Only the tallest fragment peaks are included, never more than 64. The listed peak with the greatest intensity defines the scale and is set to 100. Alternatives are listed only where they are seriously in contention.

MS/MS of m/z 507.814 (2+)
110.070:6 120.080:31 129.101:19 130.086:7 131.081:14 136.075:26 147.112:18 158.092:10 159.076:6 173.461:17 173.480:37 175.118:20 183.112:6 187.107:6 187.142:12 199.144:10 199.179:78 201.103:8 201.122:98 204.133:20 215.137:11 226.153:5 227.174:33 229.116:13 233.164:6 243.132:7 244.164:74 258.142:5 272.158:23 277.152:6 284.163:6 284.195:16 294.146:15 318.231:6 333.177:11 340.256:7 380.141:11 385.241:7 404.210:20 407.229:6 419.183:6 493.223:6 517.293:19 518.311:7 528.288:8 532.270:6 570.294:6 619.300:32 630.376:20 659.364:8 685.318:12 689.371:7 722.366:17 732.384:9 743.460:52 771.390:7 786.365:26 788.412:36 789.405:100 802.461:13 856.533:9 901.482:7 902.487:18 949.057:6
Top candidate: (+57.02)-TLLILAEGK
Est. probability: 80%
Measured neutral mass: 1013.613 Da
Fragment assignments:
129.101: y1-18
130.086: y1-17
131.081: a1
147.112: y1
159.076: b1
187.107: y2-17
204.133: y2
244.164: a2
272.158: b2
333.177: y3
340.256: int LLI
385.241: b3
404.210: y4
517.293: y5
630.376: y6
743.460: y7

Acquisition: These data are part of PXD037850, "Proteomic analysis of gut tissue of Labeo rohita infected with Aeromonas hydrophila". Derived from Labeo rohita. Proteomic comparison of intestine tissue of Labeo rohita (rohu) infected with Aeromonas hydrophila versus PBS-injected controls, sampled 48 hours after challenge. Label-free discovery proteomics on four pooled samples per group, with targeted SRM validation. Recorded for this sample: material: intestine tissue; treatment: vehicle (PBS injection); time: 48 hours post infection. The protease used was trypsin. MS2 spectra: HCD, acquired on Orbitrap Fusion.